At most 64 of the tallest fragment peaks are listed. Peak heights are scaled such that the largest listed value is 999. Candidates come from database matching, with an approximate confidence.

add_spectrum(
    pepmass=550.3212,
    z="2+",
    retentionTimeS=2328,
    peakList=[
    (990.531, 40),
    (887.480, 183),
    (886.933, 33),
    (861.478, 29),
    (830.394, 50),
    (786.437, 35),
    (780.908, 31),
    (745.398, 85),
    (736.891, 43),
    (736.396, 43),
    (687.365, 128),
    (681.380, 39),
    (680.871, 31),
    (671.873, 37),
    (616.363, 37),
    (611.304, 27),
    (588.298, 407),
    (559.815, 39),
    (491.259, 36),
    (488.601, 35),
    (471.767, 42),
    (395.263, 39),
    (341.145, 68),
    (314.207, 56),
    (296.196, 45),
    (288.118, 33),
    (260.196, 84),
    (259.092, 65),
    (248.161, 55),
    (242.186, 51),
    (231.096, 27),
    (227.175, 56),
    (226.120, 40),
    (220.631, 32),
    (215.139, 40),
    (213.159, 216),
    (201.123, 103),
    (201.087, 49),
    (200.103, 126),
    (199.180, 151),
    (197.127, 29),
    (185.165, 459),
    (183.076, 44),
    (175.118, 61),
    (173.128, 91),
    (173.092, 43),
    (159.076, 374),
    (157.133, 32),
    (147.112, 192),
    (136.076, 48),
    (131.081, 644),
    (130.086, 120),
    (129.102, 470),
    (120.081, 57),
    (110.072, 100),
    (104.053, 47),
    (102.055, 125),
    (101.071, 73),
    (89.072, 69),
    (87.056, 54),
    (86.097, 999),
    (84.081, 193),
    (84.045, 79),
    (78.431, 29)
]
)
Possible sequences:
1. IVTVVPQDTK, probability 99%
PTMs: none | Elemental formula: C49H86N12O16 | Monoisotopic mass: 1098.6285 Da | Backbone bonds with an ion: 6 of 9 | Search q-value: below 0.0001 | From protein: Elongator complex protein 1 (ELP1, O95163) | Location: 697-706 | Order taken from the database: I1-V2, P6-D8
Fragment assignments:
ion	m/z
y_1	147.11
y_2	248.16
y_5	588.30
y_6	687.37
y_7	786.44
y_8	887.48
b_2	213.16
b_3	314.21
y_1-H2O	129.10
y_1-NH3	130.09
b_3-H2O	296.20
b_4-H2O	395.26
a_2	185.17
internal VT-CO	173.13
internal VP	197.13
internal VT	201.12
internal PQ	226.12
internal PQD	341.15
immonium Q-NH3	84.05
immonium K-NH3	84.08
immonium L/I	86.10
immonium Q	101.07

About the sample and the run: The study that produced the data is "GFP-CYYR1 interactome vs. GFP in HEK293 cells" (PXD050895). The sample analysed here came from Homo sapiens. Proteolytic enzyme: trypsin. Note that the data were acquired on Q Exactive HF-X with HCD fragmentation.